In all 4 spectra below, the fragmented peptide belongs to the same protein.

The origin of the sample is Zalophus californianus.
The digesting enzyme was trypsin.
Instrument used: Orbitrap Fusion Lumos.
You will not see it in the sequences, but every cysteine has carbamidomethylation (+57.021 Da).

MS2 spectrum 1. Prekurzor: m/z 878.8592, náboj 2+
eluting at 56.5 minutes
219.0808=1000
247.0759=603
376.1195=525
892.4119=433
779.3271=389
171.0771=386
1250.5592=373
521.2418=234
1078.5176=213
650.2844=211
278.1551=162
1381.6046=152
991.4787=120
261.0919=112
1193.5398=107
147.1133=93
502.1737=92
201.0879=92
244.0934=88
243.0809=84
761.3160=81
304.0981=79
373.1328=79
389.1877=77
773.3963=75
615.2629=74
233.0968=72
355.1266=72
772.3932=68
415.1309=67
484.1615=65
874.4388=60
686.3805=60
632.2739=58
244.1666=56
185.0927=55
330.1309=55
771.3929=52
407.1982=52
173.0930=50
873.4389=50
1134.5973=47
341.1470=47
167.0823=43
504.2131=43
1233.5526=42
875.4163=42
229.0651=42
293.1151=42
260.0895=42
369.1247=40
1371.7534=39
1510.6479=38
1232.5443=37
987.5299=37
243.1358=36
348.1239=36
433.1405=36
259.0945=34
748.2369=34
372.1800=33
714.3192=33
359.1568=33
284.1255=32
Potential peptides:
1. DMEMGN(+0.98)SVIEENEMK (99%)
Fragment annotation:
147.1133 → y1
219.0808 → a2
229.0651 → b2-H2O
233.0968 → int. ME-CO
243.0809 → int. ME-H2O
243.1358 → int. IE
244.0934 → int. EN
247.0759 → b2
259.0945 → int. EE
260.0895 → int. GN(+0.98)S
261.0919 → int. ME
278.1551 → y2
304.0981 → int. MGN(+0.98)
348.1239 → a3
359.1568 → int. GN(+0.98)SV
372.1800 → int. IEE
376.1195 → b3
389.1877 → y3-H2O
407.1982 → y3
433.1405 → int. EMGN(+0.98)
504.2131 → y4-NH3
521.2418 → y4
632.2739 → y5-H2O
650.2844 → y5
748.2369 → b7-H2O
761.3160 → y6-H2O
779.3271 → y6
892.4119 → y7
991.4787 → y8
1078.5176 → y9
1193.5398 → y10
1232.5443 → y11-H2O
1233.5526 → y11-H2O isotope
1250.5592 → y11
1381.6046 → y12
1510.6479 → y13

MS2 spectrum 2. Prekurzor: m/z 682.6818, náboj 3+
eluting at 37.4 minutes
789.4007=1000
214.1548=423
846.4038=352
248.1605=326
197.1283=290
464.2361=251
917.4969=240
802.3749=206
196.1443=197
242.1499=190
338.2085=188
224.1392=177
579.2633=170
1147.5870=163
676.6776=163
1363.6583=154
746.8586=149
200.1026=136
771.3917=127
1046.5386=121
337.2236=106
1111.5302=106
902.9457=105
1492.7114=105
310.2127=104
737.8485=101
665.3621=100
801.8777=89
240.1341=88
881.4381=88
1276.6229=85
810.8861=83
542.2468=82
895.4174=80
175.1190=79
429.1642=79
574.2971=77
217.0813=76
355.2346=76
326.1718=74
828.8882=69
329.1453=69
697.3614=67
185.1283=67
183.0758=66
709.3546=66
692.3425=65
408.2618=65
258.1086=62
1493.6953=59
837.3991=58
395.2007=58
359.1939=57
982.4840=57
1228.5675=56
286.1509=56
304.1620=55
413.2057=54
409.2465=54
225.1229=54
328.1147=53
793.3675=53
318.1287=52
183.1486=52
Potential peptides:
1. QLIAQESETEKPIDSETK (99%)
Fragment annotation:
185.1283 → int. IA
200.1026 → int. AQ
214.1548 → a2
217.0813 → int. ES
224.1392 → b2-H2O
225.1229 → b2-NH3
242.1499 → b2
248.1605 → y2
258.1086 → int. QE
318.1287 → int. SET
326.1718 → int. PID
329.1453 → int. AQE
337.2236 → b3-H2O
338.2085 → b3-NH3
355.2346 → b3
359.1939 → y3-H2O
395.2007 → y7++
408.2618 → b4-H2O
409.2465 → b4-NH3
413.2057 → int. PIDS
464.2361 → y4
542.2468 → int. PIDSE
574.2971 → y10++
579.2633 → y5
665.3621 → b6-H2O
676.6776 → precursor-H2O+++
692.3425 → y6
737.8485 → y13-H2O++
746.8586 → y13++
771.3917 → y7-H2O
789.4007 → y7
801.8777 → y14-H2O++
802.3749 → y14-NH3++
810.8861 → y14++
837.3991 → y15-H2O++
846.4038 → y15++
881.4381 → b8-H2O
902.9457 → y16++
917.4969 → y8
982.4840 → b9-H2O
1046.5386 → y9
1111.5302 → b10-H2O
1147.5870 → y10
1276.6229 → y11
1363.6583 → y12
1492.7114 → y13

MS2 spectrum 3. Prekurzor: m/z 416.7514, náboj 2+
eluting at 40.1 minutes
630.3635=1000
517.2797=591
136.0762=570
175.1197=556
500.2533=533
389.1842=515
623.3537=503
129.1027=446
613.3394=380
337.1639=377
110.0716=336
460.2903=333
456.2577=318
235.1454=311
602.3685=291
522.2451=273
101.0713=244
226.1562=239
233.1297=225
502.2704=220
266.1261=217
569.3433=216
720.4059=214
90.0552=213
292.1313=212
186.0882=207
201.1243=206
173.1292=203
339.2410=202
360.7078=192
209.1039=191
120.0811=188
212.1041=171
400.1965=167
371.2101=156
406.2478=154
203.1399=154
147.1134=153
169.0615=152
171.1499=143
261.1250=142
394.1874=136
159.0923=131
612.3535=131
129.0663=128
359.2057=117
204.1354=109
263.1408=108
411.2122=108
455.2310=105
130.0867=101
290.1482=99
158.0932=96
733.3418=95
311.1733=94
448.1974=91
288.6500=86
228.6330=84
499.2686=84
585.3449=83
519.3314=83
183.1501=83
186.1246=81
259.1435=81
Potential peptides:
1. KPYQLIA (90%)
Fragment annotation:
90.0552 → y1
101.0713 → imm Q
136.0762 → imm Y
203.1399 → y2
226.1562 → b2
259.1435 → b4++
371.2101 → b3-H2O
389.1842 → int. PYQ
499.2686 → b4-H2O
500.2533 → b4-NH3
502.2704 → int. PYQL
517.2797 → b4
602.3685 → a5
612.3535 → b5-H2O
613.3394 → b5-NH3
630.3635 → b5

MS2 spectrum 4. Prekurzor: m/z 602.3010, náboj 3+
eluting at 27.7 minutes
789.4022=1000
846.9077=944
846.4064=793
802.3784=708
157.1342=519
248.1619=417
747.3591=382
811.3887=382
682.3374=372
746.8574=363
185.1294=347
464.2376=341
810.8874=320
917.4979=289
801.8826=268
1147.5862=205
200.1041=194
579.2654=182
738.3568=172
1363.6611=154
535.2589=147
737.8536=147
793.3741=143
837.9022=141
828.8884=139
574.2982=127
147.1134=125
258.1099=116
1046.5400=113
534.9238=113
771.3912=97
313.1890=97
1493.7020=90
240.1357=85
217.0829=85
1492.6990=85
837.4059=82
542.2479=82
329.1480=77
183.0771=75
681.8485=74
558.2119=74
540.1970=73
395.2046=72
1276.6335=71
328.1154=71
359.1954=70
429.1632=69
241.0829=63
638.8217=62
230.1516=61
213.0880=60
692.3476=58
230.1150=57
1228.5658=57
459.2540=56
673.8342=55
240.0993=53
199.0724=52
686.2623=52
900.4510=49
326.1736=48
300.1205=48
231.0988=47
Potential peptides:
1. IAQESETEKPIDSETK (99%)
Fragment annotation:
147.1134 → y1
157.1342 → a2
185.1294 → b2
199.0724 → int. ES-H2O
200.1041 → int. AQ
213.0880 → int. ET-H2O
217.0829 → int. ES
230.1150 → int. QE-CO
230.1516 → y2-H2O
231.0988 → int. ET
240.0993 → int. QE-H2O
248.1619 → y2
258.1099 → int. QE
313.1890 → b3
326.1736 → int. PID
329.1480 → int. AQE
359.1954 → y3-H2O
395.2046 → y7++
459.2540 → y8++
464.2376 → y4
542.2479 → int. PIDSE
574.2982 → y10++
579.2654 → y5
638.8217 → y11++
682.3374 → y12++
692.3476 → y6
737.8536 → y13-H2O++
738.3568 → y13-H2O++ isotope
746.8574 → y13++
747.3591 → y13++ isotope
771.3912 → y7-H2O
789.4022 → y7
801.8826 → y14-H2O++
802.3784 → y14-NH3++
810.8874 → y14++
811.3887 → y14++ isotope
837.4059 → y15-H2O++
837.9022 → y15-H2O++ isotope
846.4064 → y15++
846.9077 → y15++ isotope
917.4979 → y8
1046.5400 → y9
1147.5862 → y10
1276.6335 → y11
1363.6611 → y12
1492.6990 → y13
1493.7020 → y13 isotope

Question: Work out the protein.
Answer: Amino acid transporter (SLC1A3, A0A6J2E3W9).

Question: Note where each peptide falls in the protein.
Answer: DMEMGNSVIEENEMK (506-520), KPYQLIA (521-527), QLIAQESETEKPIDSETK (524-541), IAQESETEKPIDSETK (526-541).

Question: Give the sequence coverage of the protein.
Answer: They cover 36 of 542 residues (7%).